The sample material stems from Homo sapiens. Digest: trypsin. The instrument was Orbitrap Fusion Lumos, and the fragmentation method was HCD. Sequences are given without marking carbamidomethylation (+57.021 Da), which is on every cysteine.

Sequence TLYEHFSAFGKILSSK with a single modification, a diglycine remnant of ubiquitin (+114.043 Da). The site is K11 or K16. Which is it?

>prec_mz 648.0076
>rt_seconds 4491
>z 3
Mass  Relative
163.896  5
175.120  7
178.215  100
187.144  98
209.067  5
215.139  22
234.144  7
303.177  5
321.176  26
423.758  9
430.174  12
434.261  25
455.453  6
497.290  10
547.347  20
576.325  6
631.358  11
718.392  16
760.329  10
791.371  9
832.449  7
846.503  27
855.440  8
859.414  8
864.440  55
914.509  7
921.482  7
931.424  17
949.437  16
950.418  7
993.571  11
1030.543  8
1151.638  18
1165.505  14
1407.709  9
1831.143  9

The fragment evidence, y3 at 321.176, y4 at 434.261 and y5 at 547.347, agrees with K11 but not with K16. The site is K11, and the peptide is written TLYEHFSAFGK[GG]ILSSK.

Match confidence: 99%
Identified fragments:
187.14,a2
215.14,b2
234.14,y2
321.18,y3
423.76,y7++
430.17,int YEH
434.26,y4
497.29,y8++
547.35,y5
576.33,y10++
718.39,y12++
791.37,b6
846.50,y7
855.44,y14-H2O++
864.44,y14++
931.42,b8-H2O
949.44,b8
993.57,y8
1151.64,y10